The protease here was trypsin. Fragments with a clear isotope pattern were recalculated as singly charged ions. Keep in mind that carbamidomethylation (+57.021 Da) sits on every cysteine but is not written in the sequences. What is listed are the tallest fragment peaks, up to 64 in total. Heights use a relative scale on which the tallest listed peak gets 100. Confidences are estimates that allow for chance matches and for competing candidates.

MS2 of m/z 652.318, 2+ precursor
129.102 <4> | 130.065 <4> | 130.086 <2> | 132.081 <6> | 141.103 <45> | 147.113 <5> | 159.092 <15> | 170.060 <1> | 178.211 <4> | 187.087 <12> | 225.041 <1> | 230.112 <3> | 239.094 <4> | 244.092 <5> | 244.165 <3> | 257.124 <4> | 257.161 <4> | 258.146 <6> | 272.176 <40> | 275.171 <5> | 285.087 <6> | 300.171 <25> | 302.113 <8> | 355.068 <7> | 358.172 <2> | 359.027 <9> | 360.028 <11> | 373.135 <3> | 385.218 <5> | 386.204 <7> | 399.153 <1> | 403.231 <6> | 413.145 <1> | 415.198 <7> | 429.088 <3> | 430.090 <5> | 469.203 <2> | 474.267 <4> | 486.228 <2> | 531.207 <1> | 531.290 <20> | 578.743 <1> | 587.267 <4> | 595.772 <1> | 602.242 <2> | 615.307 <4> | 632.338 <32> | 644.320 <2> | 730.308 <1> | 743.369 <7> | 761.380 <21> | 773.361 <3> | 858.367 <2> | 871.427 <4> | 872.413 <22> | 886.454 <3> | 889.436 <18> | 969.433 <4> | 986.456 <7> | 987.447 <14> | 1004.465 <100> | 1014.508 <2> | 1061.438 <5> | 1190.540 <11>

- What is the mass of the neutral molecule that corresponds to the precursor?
  First m/z − 1.00728, then × 2: 1302.621 Da.

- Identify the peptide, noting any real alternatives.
  LWDQETGAQQK
Chance of being right: 0.99

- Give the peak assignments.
  147.113 -> y1; 275.171 -> y2; 403.231 -> y3; 474.267 -> y4; 531.290 -> y5; 632.338 -> y6; 761.380 -> y7; 889.436 -> y8; 1004.465 -> y9; 1190.540 -> y10; 595.772 -> y10++; 300.171 -> b2; 415.198 -> b3; 129.102 -> y1-H2O; 130.086 -> y1-NH3; 257.161 -> y2-H2O; 258.146 -> y2-NH3; 385.218 -> y3-H2O; 386.204 -> y3-NH3; 615.307 -> y6-NH3; 743.369 -> y7-H2O; 871.427 -> y8-H2O; 872.413 -> y8-NH3; 986.456 -> y9-H2O; 987.447 -> y9-NH3; 587.267 -> y10-NH3++; 272.176 -> a2; 230.112 -> int TGA; 244.092 -> int DQ; 257.124 -> int QQ; 302.113 -> int WD; 358.172 -> int TGAQ; 373.135 -> int DQE; 159.092 -> imm. W

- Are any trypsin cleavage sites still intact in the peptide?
  No missed cleavages.

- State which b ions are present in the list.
  b2 and b3.